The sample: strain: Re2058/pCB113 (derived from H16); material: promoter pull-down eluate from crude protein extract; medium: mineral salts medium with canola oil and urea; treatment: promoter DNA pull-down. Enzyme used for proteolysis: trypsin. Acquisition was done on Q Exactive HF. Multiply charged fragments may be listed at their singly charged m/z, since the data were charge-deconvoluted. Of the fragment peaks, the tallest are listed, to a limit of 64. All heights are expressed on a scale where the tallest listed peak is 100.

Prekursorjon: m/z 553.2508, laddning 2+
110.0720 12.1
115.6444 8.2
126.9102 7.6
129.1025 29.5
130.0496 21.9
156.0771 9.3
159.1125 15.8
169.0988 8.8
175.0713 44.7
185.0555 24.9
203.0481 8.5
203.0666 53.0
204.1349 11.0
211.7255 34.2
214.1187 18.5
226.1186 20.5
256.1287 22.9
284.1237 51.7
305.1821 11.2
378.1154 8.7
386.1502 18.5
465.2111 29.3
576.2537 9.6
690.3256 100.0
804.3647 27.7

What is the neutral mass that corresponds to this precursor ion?
The calculation (m/z − 1.00728) × 2 returns 1104.487 Da.

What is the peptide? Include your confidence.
{"DSVNPQC(cam)TGK": 0.99}

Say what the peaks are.
y1-H2O	129.10
a2	175.07
b2-H2O	185.06
b2	203.07
y2	204.13
VN internal	214.12
PQ internal	226.12
b3-H2O	284.12
y3	305.18
PQC(cam) internal	386.15
y4	465.21
y6	690.33
y7	804.36

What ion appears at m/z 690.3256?
The peak at m/z 690.3256 belongs to y6, i.e. the last 6 residues (PQCTGK), charge 1+.

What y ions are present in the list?
y2, y3, y4, y6 and y7.

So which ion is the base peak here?
m/z 690.3256 is labelled y6, which refers to the last 6 residues (PQCTGK), charge 1+.

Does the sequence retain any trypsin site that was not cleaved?
It has none.